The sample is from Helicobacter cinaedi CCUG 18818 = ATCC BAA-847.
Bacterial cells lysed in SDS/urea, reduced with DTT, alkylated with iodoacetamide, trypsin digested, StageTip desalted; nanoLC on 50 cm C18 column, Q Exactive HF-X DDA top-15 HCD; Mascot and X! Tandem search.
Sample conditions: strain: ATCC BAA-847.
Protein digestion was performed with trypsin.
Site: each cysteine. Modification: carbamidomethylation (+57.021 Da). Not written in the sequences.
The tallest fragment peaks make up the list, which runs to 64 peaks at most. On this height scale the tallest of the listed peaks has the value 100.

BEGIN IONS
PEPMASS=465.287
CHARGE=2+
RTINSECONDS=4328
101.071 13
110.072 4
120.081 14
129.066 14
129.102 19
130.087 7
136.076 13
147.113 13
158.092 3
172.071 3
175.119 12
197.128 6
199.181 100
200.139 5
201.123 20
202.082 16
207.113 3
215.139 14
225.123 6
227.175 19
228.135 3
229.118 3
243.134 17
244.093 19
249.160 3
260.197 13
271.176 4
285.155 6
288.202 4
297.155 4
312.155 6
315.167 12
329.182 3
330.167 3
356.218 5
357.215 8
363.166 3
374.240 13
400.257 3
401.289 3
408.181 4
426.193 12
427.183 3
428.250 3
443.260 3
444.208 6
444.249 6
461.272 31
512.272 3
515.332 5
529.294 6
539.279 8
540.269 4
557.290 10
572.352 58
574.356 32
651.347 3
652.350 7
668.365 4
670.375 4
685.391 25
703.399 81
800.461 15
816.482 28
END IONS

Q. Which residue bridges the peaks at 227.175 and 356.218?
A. They sit 129.043 apart, and that matches glutamate (E) (residue mass 129.043).

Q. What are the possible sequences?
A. IIELSNLK (near certain)

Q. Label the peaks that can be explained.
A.
129.10	y(1)-18
130.09	y(1)-17
147.11	y(1)
199.18	a(2)
200.14	internal NL-28
201.12	internal LS
202.08	internal SN
215.14	internal IE-28
225.12	internal IE-18
227.18	b(2)
228.14	internal NL
243.13	internal IE
260.20	y(2)
297.16	internal LSN-18
312.16	internal ELS-18
315.17	internal LSN
330.17	internal ELS
356.22	b(3)
357.22	y(3)-17
374.24	y(3)
428.25	internal LSNL
443.26	y(4)-18
444.21	internal ELSN
444.25	y(4)-17
461.27	y(4)
574.36	y(5)
670.38	b(6)
685.39	y(6)-18
703.40	y(6)
816.48	y(7)